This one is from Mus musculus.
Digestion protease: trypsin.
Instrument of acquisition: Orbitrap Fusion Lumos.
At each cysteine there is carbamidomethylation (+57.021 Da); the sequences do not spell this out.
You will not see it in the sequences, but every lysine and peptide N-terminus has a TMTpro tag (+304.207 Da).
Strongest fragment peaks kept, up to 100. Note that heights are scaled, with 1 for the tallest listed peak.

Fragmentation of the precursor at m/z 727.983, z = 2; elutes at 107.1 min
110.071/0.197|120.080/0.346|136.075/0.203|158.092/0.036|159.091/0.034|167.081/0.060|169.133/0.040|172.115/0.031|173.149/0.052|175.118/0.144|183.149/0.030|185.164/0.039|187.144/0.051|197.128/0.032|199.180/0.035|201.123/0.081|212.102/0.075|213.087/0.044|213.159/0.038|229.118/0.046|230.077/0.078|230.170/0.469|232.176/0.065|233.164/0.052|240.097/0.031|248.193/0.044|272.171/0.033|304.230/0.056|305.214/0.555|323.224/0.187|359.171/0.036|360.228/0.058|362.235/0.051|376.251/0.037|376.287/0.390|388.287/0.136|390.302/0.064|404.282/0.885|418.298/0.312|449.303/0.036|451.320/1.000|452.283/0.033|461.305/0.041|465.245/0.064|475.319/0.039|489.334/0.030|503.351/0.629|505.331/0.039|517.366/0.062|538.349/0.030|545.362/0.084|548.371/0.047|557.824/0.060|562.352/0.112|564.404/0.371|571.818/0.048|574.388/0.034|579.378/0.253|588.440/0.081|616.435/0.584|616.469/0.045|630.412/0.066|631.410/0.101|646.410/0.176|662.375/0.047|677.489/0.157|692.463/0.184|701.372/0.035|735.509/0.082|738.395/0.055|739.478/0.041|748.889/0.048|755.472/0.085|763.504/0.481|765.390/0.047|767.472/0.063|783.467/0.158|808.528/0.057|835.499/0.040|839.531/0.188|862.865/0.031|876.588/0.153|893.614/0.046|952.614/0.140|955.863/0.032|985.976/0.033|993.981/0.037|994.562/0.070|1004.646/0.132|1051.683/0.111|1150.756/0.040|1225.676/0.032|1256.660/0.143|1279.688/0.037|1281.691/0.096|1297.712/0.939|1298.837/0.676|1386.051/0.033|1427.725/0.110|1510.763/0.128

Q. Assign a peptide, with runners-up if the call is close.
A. VVLFLQK
How sure: secure

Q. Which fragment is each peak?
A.
y(1): 451.320
b(1): 404.282
b(2): 503.351
b(3): 616.435
cleaved tag: 305.214
b(4): 763.504
a(1): 376.287
immonium F: 120.080
y(2): 579.378
y(4): 839.531
y(3): 692.463
b(5): 876.588
y(5): 952.614
b(6): 1004.646
y(2)-NH3: 562.352
y(6): 1051.683
a(4): 735.509
a(3): 588.440
internal-VLF: 360.228
internal-VL-CO: 185.164
internal-VL: 213.159

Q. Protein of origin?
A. Unconventional myosin-Id (Myo1d, Q5SYD0), residues 701 to 707.

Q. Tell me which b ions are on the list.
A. b1, b2, b3, b4, b5 and b6.